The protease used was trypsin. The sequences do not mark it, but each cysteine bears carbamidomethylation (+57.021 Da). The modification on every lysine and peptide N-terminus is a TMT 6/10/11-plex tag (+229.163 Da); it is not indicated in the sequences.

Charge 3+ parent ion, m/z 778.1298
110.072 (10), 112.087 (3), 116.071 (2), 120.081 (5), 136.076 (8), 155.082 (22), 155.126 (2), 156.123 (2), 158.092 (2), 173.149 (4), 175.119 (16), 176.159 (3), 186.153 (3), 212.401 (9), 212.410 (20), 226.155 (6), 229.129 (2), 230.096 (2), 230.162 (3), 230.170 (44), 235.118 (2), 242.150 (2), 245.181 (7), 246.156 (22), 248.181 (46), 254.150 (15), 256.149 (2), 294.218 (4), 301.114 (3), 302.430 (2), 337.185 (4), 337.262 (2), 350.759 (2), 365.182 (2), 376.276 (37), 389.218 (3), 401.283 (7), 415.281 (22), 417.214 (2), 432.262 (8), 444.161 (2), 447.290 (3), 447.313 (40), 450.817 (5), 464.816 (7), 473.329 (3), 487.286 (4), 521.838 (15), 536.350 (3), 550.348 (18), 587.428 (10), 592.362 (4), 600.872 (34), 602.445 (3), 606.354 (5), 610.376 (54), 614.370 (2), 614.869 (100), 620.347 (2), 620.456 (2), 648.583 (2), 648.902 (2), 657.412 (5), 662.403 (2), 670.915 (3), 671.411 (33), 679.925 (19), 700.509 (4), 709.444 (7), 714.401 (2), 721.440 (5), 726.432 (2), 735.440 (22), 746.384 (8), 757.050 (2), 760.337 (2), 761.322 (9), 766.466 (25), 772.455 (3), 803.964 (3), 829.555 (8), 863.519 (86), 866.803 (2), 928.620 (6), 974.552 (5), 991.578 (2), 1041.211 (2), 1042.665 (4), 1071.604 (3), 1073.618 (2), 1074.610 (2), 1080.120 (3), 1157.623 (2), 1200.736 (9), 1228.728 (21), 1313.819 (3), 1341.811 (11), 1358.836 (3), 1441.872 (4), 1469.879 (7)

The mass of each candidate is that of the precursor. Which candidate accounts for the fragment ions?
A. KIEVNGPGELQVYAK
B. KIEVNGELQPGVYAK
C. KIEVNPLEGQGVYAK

Candidate B. Matches among the b and y ions: 15 for A, 25 for B and 15 for C.

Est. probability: 0.99
Fragment ions:
614.869 → b7^2
863.519 → y6
610.376 → y3
230.170 → whole tag
447.313 → y2
376.276 → y1
671.411 → b8^2
766.466 → y5
735.440 → b9^2
155.082 → int(PG)
415.281 → b3^2
1228.728 → b7
550.348 → b6^2
521.838 → b5^2
254.150 → int(PGV)
1341.811 → b8
587.428 → b1
1200.736 → a7
136.076 → imm Y
829.555 → b3
432.262 → y6^2
1469.879 → b9
464.816 → b4^2
709.444 → y4
928.620 → b4
974.552 → y7-NH3
606.354 → b7-NH3^2
294.218 → b1^2
1042.665 → b5
700.509 → b2
1441.872 → a9
592.362 → y3-H2O
803.964 → b11-NH3^2
772.455 → prec-NH3^3
301.114 → int(NGE)
1313.819 → a8
991.578 → y7
242.150 → int(LQ)
417.214 → int(PGVY)
662.403 → b8-H2O^2
726.432 → b9-H2O^2
350.759 → b2^2